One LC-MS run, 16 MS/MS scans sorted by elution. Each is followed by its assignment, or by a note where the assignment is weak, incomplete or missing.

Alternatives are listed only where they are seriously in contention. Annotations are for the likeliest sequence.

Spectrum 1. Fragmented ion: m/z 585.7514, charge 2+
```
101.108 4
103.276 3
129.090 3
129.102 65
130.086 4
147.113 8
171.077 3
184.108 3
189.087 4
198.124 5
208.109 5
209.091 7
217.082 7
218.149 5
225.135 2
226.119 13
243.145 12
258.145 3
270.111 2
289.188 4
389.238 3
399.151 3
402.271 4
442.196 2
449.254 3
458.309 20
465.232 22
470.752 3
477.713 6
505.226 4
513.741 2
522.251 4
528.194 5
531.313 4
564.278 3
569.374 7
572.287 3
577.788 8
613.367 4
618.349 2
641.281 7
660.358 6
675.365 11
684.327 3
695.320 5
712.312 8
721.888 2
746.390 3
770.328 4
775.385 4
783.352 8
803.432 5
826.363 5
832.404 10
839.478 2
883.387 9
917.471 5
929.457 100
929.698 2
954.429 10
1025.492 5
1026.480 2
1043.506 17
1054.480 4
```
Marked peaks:
147.113 → y_1 +K
449.254 → y_3 +C(pam)K
564.278 → y_4 +D
695.320 → y_5 +M
826.363 → y_6 +M
883.387 → y_7 +G
442.196 → y_7^2
954.429 → y_8 +A
477.713 → y_8^2
217.082 → b_2 +TD
129.102 → y_1-H2O
130.086 → y_1-NH3
270.111 → b_3-H2O
189.087 → a_2
101.108 → imm. K
Hits:
1. TDAGMMDC(pam)KK	possible, 40%
Measured neutral mass: 1169.488 Da

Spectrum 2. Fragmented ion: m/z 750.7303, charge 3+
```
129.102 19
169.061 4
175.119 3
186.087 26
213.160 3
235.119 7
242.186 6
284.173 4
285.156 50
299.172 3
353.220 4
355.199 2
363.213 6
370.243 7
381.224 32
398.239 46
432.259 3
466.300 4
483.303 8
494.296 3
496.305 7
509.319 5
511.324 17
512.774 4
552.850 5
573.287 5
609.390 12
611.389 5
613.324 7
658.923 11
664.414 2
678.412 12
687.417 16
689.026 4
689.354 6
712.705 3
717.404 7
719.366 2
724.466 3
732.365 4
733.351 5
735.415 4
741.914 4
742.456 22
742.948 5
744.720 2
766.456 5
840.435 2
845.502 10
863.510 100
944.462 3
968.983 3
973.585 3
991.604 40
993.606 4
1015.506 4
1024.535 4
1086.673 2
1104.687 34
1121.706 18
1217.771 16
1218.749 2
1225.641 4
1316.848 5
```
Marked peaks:
573.287 → y_5
944.462 → y_8 +NEK
1015.506 → y_9 +A
1225.641 → y_11 +PL
613.324 → y_11^2
719.366 → y_13^2 +PD
840.435 → y_15^2 +NK
968.983 → y_17^2 +EQ
689.026 → y_18^3 +K
712.705 → y_19^3 +A
1024.535 → b_9
512.774 → b_9^2
129.102 → y_1-H2O
744.720 → prec-NH3^3
Hits:
1. LAKEQNKPDPLANEKPAEEK at M+1	probable, 90%
Mods: none; Source protein: Carboxyl-terminal protease (Amuc_1631, B2UM07); Residues: 191-210; Measured neutral mass: 2249.169 Da (M+1 peak)

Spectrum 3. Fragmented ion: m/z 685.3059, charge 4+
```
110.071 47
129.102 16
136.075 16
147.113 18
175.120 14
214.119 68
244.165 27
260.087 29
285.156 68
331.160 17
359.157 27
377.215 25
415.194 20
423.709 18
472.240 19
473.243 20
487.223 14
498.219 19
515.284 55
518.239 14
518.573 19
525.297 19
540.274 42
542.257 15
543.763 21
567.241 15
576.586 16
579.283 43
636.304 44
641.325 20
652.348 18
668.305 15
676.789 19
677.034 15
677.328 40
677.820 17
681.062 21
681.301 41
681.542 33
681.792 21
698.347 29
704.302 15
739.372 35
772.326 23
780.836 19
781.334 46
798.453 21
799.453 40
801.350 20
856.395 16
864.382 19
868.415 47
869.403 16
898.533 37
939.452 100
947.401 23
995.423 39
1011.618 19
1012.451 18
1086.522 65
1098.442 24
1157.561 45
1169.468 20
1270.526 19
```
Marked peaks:
175.120 → y_1 +R
377.215 → y_3 +TT
540.274 → y_4 +Y
641.325 → y_5 +T
698.347 → y_6 +G
801.350 → y_7 +C
1012.451 → y_9 +PN
780.836 → y_15^2
423.709 → b_7^2
518.239 → b_15^3
995.423 → y_9-NH3
498.219 → y_9-NH3^2
1098.442 → y_10-NH3
1169.468 → y_11-NH3
772.326 → y_15-NH3^2
415.194 → b_7-NH3^2
487.223 → b_9-NH3^2
681.062 → prec-NH3^4
110.071 → imm. H
136.075 → imm. Y
518.573 → b_15^3 iso1
Hits:
1. LRKCQNCGSSTPGHT(-h2o)ACPNCGTYTTR	unlikely, 30%
Measured neutral mass: 2737.194 Da

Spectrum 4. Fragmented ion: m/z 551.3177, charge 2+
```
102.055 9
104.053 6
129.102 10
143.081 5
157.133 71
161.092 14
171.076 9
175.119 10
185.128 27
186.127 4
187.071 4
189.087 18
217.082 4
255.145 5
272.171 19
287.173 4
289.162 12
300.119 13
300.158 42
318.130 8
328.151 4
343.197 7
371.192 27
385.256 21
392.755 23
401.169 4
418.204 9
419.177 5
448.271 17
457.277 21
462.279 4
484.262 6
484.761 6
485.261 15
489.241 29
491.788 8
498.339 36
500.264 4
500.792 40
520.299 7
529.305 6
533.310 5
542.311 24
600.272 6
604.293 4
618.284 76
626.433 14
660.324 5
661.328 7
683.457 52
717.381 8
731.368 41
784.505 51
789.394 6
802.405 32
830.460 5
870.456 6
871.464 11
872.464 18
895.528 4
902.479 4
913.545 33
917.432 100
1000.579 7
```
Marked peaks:
175.119 → y_1 +R
272.171 → y_2 +P
385.256 → y_3 +L
498.339 → y_4 +I
626.433 → y_5 +K
683.457 → y_6 +G
784.505 → y_7 +T
392.755 → y_7^2
913.545 → y_8 +E
457.277 → y_8^2
1000.579 → y_9 +S
500.792 → y_9^2
189.087 → b_2 +TS
318.130 → b_3 +E
419.177 → b_4 +T
604.293 → b_6 +GK
717.381 → b_7 +I
830.460 → b_8 +L
255.145 → y_2-NH3
895.528 → y_8-H2O
448.271 → y_8-H2O^2
491.788 → y_9-H2O^2
171.076 → b_2-H2O
300.119 → b_3-H2O
401.169 → b_4-H2O
161.092 → a_2
542.311 → prec-H2O^2
217.082 → int(SE)
287.173 → int(TGK)
102.055 → imm. E
Hits:
1. TSETGKILPR	confident, 99%
Mods: none; Source protein: Small ribosomal subunit protein bS18 (Amuc_0094, B2ULP5); Residues: 45-54; Measured neutral mass: 1100.621 Da

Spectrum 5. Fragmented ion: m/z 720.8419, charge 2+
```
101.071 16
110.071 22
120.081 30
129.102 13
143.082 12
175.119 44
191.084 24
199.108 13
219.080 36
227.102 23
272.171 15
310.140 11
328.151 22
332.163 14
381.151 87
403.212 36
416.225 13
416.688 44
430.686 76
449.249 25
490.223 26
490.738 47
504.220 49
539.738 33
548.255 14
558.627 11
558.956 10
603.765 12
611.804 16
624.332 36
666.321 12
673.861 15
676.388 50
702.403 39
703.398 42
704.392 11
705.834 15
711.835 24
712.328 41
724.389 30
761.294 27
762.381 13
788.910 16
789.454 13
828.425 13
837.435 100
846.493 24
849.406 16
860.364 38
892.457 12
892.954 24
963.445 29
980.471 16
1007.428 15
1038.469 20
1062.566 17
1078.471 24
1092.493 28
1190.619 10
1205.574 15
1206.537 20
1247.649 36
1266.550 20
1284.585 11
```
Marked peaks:
175.119 → y_1 +R
403.212 → y_3 +PM
980.471 → y_8
490.738 → y_8^2
611.804 → y_10^2 +LE
219.080 → b_2 +AM(ox)
332.163 → b_3 +L
1038.469 → b_9
1266.550 → b_11 +PM
762.381 → y_6-NH3
849.406 → y_7-NH3
963.445 → y_8-NH3
1092.493 → y_9-NH3
1205.574 → y_10-NH3
191.084 → a_2
711.835 → prec-H2O^2
712.328 → prec-NH3^2
Hits:
1. AM(ox)LENSGYRPMR	possible, 55%
2. SMLENSGYRPMR	unlikely, 10%
Measured neutral mass: 1439.669 Da

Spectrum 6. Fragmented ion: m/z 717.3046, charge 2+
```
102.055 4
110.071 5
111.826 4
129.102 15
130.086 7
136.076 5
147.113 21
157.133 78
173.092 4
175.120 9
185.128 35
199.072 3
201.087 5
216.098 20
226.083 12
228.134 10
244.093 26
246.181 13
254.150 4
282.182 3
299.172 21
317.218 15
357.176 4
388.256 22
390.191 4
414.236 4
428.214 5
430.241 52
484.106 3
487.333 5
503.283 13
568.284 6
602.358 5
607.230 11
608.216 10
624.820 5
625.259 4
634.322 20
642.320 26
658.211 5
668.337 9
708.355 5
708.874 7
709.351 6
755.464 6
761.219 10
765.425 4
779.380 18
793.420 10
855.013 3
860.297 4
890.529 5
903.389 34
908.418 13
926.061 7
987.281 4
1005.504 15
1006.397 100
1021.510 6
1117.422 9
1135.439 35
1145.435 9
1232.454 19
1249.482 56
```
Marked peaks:
147.113 → y_1 +K
246.181 → y_2 +V
317.218 → y_3 +A
388.256 → y_4 +A
503.283 → y_5 +D
634.322 → y_6 +M
903.389 → y_9 +N(-nh3)GD
1006.397 → y_10 +C
1135.439 → y_11 +E
1249.482 → y_12 +N
185.128 → b_2 +AL
299.172 → b_3 +N
428.214 → b_4 +E
129.102 → y_1-H2O
130.086 → y_1-NH3
1117.422 → y_11-H2O
1232.454 → y_12-NH3
157.133 → a_2
216.098 → int(NE-CO)
226.083 → int(NE-H2O)
228.134 → int(LN)
244.093 → int(NE)
357.176 → int(LNE)
102.055 → imm. E
Hits:
1. ALNECN(-nh3)GDMDAAVK	likely, 70%
Measured neutral mass: 1432.595 Da

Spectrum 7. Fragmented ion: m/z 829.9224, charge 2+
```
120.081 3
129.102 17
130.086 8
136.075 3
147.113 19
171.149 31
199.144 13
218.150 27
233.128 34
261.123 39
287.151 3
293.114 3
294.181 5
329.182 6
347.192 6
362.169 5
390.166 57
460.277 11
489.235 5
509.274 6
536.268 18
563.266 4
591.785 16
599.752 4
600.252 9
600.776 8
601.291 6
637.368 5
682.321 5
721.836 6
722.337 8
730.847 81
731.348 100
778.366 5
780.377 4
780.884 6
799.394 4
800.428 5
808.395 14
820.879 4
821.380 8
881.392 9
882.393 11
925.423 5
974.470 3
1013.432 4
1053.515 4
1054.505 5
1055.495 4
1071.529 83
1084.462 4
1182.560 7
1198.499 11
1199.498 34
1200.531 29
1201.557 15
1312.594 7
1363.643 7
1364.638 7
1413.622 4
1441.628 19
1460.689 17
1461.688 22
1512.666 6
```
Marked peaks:
147.113 → y_1 +K
294.181 → y_2 +F
509.274 → y_4 +NT
637.368 → y_5 +K
800.428 → y_6 +Y
974.470 → y_7 +C(pam)
1071.529 → y_8 +P
536.268 → y_8^2
1363.643 → y_10 +YE
682.321 → y_10^2
1460.689 → y_11 +P
730.847 → y_11^2
780.377 → y_12^2 +V
199.144 → b_2 +VV
129.102 → y_1-H2O
130.086 → y_1-NH3
1053.515 → y_8-H2O
1054.505 → y_8-NH3
1182.560 → y_9-H2O
591.785 → y_9-H2O^2
721.836 → y_11-H2O^2
722.337 → y_11-NH3^2
171.149 → a_2
390.166 → int(PYE)
489.235 → int(VPYE)
563.266 → int(PC(pam)YK)
120.081 → imm. F
136.075 → imm. Y
731.348 → y_11^2 iso1
780.884 → y_12^2 iso1
1364.638 → y_10 iso1
1461.688 → y_11 iso1
Hits:
1. VVPYEPC(pam)YKNTFK	probable, 90%
Mods: propionamide on C7; Source protein: Transcriptional regulator, MarR family with acetyltransferase activity (Amuc_0834, B2UQD2); Residues: 167-179; Measured neutral mass: 1657.830 Da

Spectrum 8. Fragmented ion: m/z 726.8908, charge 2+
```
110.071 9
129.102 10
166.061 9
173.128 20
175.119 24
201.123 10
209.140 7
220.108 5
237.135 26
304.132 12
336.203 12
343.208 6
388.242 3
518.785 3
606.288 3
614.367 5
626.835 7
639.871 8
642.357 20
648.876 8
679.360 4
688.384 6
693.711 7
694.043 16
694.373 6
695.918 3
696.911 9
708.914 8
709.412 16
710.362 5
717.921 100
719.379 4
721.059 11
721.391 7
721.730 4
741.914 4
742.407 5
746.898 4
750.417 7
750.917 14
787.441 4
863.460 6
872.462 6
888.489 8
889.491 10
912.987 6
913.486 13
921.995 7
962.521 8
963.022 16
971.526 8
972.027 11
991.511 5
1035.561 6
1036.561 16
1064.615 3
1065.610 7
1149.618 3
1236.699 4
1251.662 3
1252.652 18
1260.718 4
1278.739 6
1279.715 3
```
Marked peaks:
787.441 → y_6
888.489 → y_7 +T
1035.561 → y_8 +F
1251.662 → y_10 +CI
201.123 → b_2 +TV
304.132 → b_3 +C
129.102 → y_1-H2O
173.128 → a_2
889.491 → y_7 iso1
1036.561 → y_8 iso1
Hits:
1. TVCIFTNQIREK at M+1	likely, 75%
Measured neutral mass: 1451.767 Da (M+1 peak)

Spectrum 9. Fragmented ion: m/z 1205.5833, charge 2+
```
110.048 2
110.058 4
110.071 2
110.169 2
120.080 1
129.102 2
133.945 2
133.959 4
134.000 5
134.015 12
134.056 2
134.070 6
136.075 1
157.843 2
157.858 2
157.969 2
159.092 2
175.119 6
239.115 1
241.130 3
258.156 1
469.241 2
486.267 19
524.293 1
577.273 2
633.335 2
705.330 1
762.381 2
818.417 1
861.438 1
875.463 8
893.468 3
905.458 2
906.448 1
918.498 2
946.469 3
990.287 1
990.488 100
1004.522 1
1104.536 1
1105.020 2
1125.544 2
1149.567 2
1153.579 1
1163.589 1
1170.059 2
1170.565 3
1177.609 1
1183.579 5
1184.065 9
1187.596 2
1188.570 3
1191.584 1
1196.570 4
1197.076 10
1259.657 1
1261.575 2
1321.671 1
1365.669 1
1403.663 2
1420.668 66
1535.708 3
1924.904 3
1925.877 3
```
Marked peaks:
175.119 → y_1 +R
577.273 → y_4 +SWE
705.330 → y_5 +Q
818.417 → y_6 +I
1149.567 → y_9 +PFS
1420.668 → y_11 +PC(pam)
1535.708 → y_12 +D
1924.904 → y_15 +FIE
258.156 → b_2 +TR
486.267 → b_4 +ID
633.335 → b_5 +F
875.463 → b_7 +IE
990.488 → b_8 +D
241.130 → b_2-NH3
469.241 → b_4-NH3
1196.570 → prec-H2O^2
120.080 → imm. F
159.092 → imm. W
1197.076 → prec-H2O^2 iso1
Hits:
1. TRIDFIEDPC(pam)PFSIQSWER	likely, 75%
Measured neutral mass: 2409.152 Da

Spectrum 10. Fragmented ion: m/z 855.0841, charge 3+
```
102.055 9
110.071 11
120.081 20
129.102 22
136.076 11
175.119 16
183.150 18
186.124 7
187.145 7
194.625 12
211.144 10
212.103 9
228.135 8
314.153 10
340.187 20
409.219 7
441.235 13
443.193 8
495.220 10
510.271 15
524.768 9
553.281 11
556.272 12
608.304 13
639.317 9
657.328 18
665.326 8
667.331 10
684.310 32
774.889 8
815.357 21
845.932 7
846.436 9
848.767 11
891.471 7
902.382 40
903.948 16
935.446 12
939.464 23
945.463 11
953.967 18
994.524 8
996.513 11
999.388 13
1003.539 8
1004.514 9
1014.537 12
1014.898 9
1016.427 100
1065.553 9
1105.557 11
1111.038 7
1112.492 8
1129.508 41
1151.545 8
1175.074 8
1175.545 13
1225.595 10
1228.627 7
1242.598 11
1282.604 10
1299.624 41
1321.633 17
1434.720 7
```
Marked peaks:
175.119 → y_1 +R
409.219 → y_3 +YA
510.271 → y_4 +T
684.310 → y_5 +C(pam)
815.357 → y_6 +M
902.382 → y_7 +S
1016.427 → y_8 +N
1129.508 → y_9 +I
1242.598 → y_10 +L
1299.624 → y_11 +G
953.967 → y_17^2
1225.595 → y_22^2
314.153 → b_3 +ICP
556.272 → b_5 +IE
657.328 → b_6 +T
1151.545 → b_11
1321.633 → b_13 +IG
1434.720 → b_14 +L
999.388 → y_8-NH3
1112.492 → y_9-NH3
1282.604 → y_11-NH3
945.463 → y_17-NH3^2
639.317 → b_6-H2O
183.150 → int(PI-CO)
211.144 → int(PI)
212.103 → int(PN)
228.135 → int(NI)
340.187 → int(PIE)
441.235 → int(PIET)
443.193 → int(CPIE)
495.220 → int(PEGPN)
608.304 → int(PEGPNI)
667.331 → int(PIETPE)
102.055 → imm. E
136.076 → imm. Y
Hits:
1. ICPIETPEGPNIGLINSMC(pam)TYAR	probable, 90%
Mods: propionamide on C19; Source protein: DNA-directed RNA polymerase subunit beta (rpoB, B2UQY2); Residues: 492-514; Measured neutral mass: 2562.230 Da

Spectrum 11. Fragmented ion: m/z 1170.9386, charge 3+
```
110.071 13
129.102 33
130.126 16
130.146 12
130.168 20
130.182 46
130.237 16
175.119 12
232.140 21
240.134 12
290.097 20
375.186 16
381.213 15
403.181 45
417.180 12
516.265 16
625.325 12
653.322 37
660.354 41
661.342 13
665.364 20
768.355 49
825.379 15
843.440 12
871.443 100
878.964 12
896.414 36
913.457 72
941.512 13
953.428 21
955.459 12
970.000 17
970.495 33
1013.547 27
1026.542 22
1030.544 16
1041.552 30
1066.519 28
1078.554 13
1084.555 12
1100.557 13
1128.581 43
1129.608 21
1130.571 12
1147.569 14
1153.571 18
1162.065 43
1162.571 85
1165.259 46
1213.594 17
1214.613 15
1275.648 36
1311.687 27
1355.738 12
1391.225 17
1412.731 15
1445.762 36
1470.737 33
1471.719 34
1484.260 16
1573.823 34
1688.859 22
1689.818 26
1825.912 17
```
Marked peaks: none made
Hits: no reliable match
Measured neutral mass: 3509.794 Da

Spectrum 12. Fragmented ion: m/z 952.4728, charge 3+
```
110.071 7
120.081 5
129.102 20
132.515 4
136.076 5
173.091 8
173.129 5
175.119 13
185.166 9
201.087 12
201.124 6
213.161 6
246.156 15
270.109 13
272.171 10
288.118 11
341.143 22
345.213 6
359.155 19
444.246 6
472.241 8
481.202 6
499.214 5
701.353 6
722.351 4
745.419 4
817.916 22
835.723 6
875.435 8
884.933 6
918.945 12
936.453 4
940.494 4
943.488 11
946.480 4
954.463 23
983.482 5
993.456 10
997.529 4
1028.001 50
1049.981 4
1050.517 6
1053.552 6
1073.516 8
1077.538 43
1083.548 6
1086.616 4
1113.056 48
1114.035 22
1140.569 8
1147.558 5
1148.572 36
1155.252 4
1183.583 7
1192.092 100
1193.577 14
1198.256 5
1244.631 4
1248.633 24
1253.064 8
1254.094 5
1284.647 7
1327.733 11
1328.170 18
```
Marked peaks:
175.119 → y_1 +R
444.246 → y_8^2
817.916 → y_15^2
875.435 → y_16^2 +D
918.945 → y_17^2 +S
954.463 → y_18^2 +A
1028.001 → y_19^2 +F
1077.538 → y_20^2 +V
1113.056 → y_21^2 +A
1148.572 → y_22^2 +A
1192.092 → y_23^2 +S
1248.633 → y_24^2 +I
201.087 → b_2 +AE
288.118 → b_3 +S
359.155 → b_4 +A
472.241 → b_5 +I
701.353 → b_8 +SAA
997.529 → y_9-H2O
1183.583 → y_11-NH3
270.109 → b_3-H2O
341.143 → b_4-H2O
173.091 → a_2
173.129 → int(IS-CO)
201.124 → int(IS)
120.081 → imm. F
136.076 → imm. Y
Hits:
1. AESAISAAVFASDAYISQGQEALARGDR at M+1	confident, 99%
Mods: none; Source protein: Tetratricopeptide repeat protein (Amuc_0965, B2UQR2); Residues: 409-436; Measured neutral mass: 2854.397 Da (M+1 peak)

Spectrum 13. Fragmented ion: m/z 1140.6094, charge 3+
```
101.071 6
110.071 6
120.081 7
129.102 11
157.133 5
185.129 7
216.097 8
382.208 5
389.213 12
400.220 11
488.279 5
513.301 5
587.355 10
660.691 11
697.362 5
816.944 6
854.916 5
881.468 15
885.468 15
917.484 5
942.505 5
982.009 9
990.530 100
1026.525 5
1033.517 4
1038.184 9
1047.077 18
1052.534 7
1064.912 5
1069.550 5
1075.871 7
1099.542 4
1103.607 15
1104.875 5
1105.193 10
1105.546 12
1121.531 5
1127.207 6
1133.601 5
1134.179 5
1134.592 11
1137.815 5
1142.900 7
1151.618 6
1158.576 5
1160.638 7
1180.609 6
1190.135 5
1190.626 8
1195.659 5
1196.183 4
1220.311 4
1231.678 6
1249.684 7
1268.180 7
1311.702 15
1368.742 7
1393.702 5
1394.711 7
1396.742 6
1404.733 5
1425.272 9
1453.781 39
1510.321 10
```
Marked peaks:
816.944 → y_15^2
881.468 → y_16^2 +E
1133.601 → y_20^2
1190.135 → y_21^2 +L
1268.180 → y_23^2 +GV
1311.702 → y_24^2 +S
1396.742 → y_26^2 +GL
1425.272 → y_27^2 +G
1453.781 → y_28^2 +G
1510.321 → y_29^2 +L
185.129 → b_2 +LA
400.220 → b_4 +SQ
513.301 → b_5 +L
942.505 → y_8-NH3
382.208 → b_4-H2O
157.133 → a_2
1134.592 → prec-NH3^3
101.071 → imm. Q
110.071 → imm. H
Hits:
1. LASQLGGGLSGVLYILDEPTAGLHPADTDRLLR at M+1	probable, 90%
Mods: none; Source protein: UvrABC system protein A (Amuc_1452, B2UL01); Residues: 390-422; Measured neutral mass: 3418.806 Da (M+1 peak)

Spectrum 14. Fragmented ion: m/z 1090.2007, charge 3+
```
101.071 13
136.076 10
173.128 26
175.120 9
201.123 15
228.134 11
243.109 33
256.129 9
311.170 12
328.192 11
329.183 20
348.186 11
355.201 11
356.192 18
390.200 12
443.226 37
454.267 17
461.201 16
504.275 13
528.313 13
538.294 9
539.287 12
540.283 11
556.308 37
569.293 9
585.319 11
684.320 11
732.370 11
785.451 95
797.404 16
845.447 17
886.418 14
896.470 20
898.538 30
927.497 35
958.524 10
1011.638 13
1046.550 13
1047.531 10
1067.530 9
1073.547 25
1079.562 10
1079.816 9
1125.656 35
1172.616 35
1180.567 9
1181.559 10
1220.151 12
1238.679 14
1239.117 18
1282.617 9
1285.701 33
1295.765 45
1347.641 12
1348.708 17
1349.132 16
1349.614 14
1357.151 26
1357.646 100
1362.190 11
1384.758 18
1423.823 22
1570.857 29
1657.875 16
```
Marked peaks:
348.186 → y_3 +NSK
886.418 → y_7
1347.641 → y_11
1357.151 → y_24^2
201.123 → b_2 +TV
329.183 → b_3 +Q
443.226 → b_4 +N
556.308 → b_5 +I
311.170 → b_3-H2O
538.294 → b_5-H2O
539.287 → b_5-NH3
173.128 → a_2
528.313 → a_5
101.071 → imm. Q
136.076 → imm. Y
Hits:
1. TVQNIPASVVMFIDSSTMGYQIC(pam)NHINSK	unlikely, 35%
Measured neutral mass: 3267.580 Da

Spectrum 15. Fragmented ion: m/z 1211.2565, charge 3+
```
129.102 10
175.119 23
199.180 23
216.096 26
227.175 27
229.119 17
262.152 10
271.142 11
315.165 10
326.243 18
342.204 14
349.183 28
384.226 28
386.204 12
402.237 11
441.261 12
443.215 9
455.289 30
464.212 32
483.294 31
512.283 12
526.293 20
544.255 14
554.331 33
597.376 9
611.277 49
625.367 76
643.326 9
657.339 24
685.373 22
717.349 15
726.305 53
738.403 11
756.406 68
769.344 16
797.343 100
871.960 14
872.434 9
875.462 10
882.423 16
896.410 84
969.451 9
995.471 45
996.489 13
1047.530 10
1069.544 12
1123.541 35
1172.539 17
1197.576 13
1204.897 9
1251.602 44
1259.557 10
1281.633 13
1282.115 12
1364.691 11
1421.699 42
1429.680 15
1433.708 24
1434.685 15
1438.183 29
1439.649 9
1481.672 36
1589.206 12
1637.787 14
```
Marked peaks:
175.119 → y_1 +R
262.152 → y_2 +S
349.183 → y_3 +S
464.212 → y_4 +D
611.277 → y_5 +F
726.305 → y_6 +D
797.343 → y_7 +A
896.410 → y_8 +V
995.471 → y_9 +V
1123.541 → y_10 +Q
1251.602 → y_11 +Q
1364.691 → y_12 +L
1421.699 → y_13 +G
1197.576 → y_22^2
1281.633 → y_24^2 +PA
1438.183 → y_27^2 +PES
271.142 → b_4
384.226 → b_5 +L
483.294 → b_6 +V
554.331 → b_7 +A
625.367 → b_8 +A
756.406 → b_9 +M
1069.544 → b_12 +PES
1429.680 → y_27-NH3^2
738.403 → b_9-H2O
597.376 → a_8
229.119 → int(LD)
Hits:
1. AGAALVAAMPESPATGEISLDEQGLQQVVADFDSSR at M+1	confident, 98%
Mods: none; Source protein: Ancillary SecYEG translocon subunit/Cell division coordinator CpoB TPR domain-containing protein (Amuc_1056, B2UQZ7); Residues: 70-105; Measured neutral mass: 3630.748 Da (M+1 peak)

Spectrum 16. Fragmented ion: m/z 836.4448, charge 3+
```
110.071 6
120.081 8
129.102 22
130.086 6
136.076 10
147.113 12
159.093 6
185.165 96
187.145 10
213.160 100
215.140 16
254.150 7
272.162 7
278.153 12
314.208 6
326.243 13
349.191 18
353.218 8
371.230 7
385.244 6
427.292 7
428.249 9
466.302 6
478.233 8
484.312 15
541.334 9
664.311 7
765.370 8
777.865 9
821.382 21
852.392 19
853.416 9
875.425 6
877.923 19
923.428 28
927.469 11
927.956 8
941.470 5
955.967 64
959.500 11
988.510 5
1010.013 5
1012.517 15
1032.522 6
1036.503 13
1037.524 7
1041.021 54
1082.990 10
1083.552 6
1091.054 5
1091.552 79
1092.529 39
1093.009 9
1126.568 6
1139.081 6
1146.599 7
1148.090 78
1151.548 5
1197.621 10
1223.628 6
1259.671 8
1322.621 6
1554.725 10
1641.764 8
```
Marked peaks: none made
Hits: unassigned
Measured neutral mass: 2506.313 Da

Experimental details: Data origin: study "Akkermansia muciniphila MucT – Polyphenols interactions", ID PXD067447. Material from Akkermansia muciniphila ATCC BAA-835 was analysed. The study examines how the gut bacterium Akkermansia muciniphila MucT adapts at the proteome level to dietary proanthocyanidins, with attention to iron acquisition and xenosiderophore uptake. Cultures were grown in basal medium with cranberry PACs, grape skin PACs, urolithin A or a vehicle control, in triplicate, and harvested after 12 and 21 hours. Sample details: strain: MucT (ATCC BAA-835); material: cells; medium: basal medium; treatment: vehicle control; time: 12 h. The enzyme used for digestion was trypsin. Fragmentation by HCD; spectra measured on Orbitrap Exploris 480.